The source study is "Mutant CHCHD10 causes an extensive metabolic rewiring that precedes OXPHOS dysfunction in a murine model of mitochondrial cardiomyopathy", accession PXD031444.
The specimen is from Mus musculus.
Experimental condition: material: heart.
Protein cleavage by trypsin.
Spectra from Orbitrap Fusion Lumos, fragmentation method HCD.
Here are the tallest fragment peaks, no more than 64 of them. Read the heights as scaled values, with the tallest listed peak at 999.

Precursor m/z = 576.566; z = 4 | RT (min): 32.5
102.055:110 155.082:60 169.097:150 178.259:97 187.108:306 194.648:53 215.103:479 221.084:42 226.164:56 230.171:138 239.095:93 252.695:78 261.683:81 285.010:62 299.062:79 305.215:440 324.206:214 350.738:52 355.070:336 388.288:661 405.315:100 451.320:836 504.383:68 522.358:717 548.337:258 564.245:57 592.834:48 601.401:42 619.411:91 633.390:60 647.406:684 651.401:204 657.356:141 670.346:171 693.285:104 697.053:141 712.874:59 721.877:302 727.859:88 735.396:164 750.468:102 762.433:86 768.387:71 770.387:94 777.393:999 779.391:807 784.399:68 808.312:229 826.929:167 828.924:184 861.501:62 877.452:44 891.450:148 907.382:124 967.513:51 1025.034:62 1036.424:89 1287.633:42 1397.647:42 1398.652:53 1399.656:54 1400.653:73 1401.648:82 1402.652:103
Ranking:
1) VDK(+304.21)VDEERYDVEAK(+304.21) (99%)
PTMs: a TMTpro tag on K3 and a TMTpro tag on K14
Formula: C88[13C]14H165N21[15N]4O34
Calculated mass: 2302.2302 Da
Intensity explained: 69%
Cleavages seen: 11 of 13
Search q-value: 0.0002
Protein: Troponin I, cardiac muscle (Tnni3, P48787)
Protein positions: 105-118
Stretches of unproven order: R8-D10
Ions assigned:
777.393  b10 2+
451.320  y1
779.391  y10 2+
522.358  y2
647.406  b3
215.103  b2
305.215  tag ion
187.108  a2
721.877  y9 2+
548.337  DK(+304.21) internal
324.206  b3 2+
651.401  y3
828.924  y11 2+
826.929  b11 2+
735.396  y13 3+
891.450  b12 2+
697.053  y12 3+
657.356  y8 2+
102.055  imm E
750.468  y4
770.387  y10-H2O 2+
619.411  a3
762.433  DK(+304.21)VD internal
261.683  y2 2+
768.387  b10-H2O 2+
861.501  b5
633.390  y3-H2O
712.874  y9-H2O 2+
564.245  ERYD internal
226.164  y1 2+
592.834  y7 2+